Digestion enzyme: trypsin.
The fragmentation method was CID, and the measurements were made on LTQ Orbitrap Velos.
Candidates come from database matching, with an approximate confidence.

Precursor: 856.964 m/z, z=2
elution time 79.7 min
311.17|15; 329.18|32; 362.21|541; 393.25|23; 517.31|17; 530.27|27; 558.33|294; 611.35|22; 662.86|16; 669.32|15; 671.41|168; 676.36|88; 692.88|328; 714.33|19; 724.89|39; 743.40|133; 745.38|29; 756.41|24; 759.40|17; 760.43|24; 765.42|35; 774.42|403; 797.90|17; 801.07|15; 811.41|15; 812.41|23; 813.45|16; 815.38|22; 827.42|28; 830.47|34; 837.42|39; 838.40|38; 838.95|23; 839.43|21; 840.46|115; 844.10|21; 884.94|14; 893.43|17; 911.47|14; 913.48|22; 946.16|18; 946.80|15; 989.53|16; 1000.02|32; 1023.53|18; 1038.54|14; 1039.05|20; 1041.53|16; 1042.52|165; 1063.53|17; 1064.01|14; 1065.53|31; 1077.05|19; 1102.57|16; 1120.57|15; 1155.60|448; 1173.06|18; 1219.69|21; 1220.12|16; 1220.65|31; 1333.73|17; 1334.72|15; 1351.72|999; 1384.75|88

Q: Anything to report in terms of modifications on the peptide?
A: Negative.

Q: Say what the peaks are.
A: {"311.17": "b4-H2O", "329.18": "b4", "362.21": "y3", "393.25": "int. PVPV", "558.33": "y5", "611.35": "b7", "671.41": "y6", "676.36": "b15++", "692.88": "y14++", "724.89": "b16++", "743.40": "y15++", "765.42": "b17-H2O++", "774.42": "b17++", "913.48": "b11", "1042.52": "b12", "1102.57": "y11", "1155.60": "b13", "1351.72": "b15", "1384.75": "y14"}

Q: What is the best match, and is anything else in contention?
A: AGVTPGKGGSTELPVPVF - 0.99

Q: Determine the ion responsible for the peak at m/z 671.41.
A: That peak, m/z 671.41, is y6: the last 6 residues (LPVPVF), charge 1+.

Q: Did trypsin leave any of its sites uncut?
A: 1 (after K7).